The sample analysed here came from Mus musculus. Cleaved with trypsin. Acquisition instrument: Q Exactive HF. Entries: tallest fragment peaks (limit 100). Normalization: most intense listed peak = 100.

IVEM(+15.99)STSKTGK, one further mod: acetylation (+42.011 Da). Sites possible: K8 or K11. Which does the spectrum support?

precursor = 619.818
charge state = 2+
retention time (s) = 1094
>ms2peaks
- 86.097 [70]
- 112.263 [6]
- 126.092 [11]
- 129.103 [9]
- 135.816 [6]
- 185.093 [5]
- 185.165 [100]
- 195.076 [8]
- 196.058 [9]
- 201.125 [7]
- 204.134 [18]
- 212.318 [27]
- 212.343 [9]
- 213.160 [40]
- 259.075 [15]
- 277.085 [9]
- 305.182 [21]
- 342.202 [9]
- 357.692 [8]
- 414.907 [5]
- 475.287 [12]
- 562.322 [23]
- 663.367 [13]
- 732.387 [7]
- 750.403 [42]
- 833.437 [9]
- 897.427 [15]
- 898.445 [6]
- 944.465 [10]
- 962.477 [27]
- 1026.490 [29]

site: K8 | peptide: IVEM(+15.99)STSK(+42.01)TGK. Evidence: y2 at 204.134 and y3 at 305.182. Fits K8. Does not fit K11.

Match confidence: 0.99
Fragment assignments: 86.10 imm(L/I) | 126.09 imm(K(ac)-NH3) | 129.10 y1-H2O | 185.17 a2 | 204.13 y2 | 213.16 b2 | 259.08 EM(+15.99)-H2O internal | 277.09 EM(+15.99) internal | 305.18 y3 | 342.20 b3 | 475.29 y4 | 562.32 y5 | 663.37 y6 | 732.39 y7-H2O | 750.40 y7 | 833.44 y8-CH4SO | 897.43 y8 | 962.48 y9-CH4SO | 1026.49 y9